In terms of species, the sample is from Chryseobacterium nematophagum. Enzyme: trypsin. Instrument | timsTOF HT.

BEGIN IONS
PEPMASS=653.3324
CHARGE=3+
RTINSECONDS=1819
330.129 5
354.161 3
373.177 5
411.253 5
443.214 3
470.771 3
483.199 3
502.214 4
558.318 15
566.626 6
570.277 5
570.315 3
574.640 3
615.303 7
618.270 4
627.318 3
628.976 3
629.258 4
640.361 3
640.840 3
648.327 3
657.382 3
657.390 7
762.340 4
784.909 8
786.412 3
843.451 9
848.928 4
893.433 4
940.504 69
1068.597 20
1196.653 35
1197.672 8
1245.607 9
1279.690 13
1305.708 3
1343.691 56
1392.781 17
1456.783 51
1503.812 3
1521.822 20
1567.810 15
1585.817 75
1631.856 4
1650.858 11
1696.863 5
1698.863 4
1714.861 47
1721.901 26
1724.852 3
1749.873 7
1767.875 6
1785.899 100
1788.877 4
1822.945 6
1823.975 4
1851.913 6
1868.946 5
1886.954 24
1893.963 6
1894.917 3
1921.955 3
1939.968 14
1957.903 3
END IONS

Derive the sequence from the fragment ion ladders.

The uncharged mass of the precursor at m/z 653.3324 (3+) is 1956.975 Da.

In the y series, reading runs from the C-terminus and begins at water plus a proton (19.018):
y 411.253: +392.235 = residues not identified by this step
y 558.318: +147.065 = F
y 657.382: +99.064 = V
y 786.412: +129.030 = E
y 843.451: +57.039 = G
y 940.504: +97.053 = P
y 1068.597: +128.093 = K
y 1196.653: +128.056 = tentatively Q, or A + G, order unknown
y 1343.691: +147.038 = M(+15.99)
y 1456.783: +113.092 = L/I
y 1585.817: +129.034 = E
y 1714.861: +129.044 = E
y 1785.899: +71.038 = A
y 1886.954: +101.055 = T
From the last y ion to the intact peptide (MH+): 71.03 = A

Series: b; read from: N-terminus; start: a proton (1.007):
b 373.177: +372.170 = perhaps W + W
b 502.214: +129.037 = E
b 615.303: +113.089 = L/I
b 762.340: +147.037 = M(+15.99)

Partial sequence: ATAEELM[Oxidation]<gap 128.056>KPGEVF<gap 392.235>. I and L are not distinguished.

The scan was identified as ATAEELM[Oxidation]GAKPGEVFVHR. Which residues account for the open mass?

128.056 Da is GA, whose residues add up to 128.059.
392.235 Da is VHR, whose residues add up to 392.228.
The whole peptide comes to 1956.973 Da, against 1956.975 measured.

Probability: 99%
Identified fragments:
1785.90: y16
1585.82: y14
940.50: y8
1343.69: y12
1456.78: y13
1714.86: y15
1196.65: y11
1721.90: y16-CH4SO
1886.95: y17
1521.82: y14-CH4SO
1068.60: y9
1392.78: y13-CH4SO
1567.81: y14-H2O
558.32: y4
1279.69: y12-CH4SO
1650.86: y15-CH4SO
843.45: y7
784.91: y14-NH3(2+)
615.30: b6
1822.95: y17-CH4SO
1767.88: y16-H2O
330.13: AEE internal
1696.86: y15-H2O
411.25: y3
1868.95: y17-H2O
373.18: b4
762.34: b7
848.93: y15-H2O(2+)
502.21: b5
640.36: y5-NH3
786.41: y6
657.38: y5
570.32: y10(2+)
443.21: AEEL internal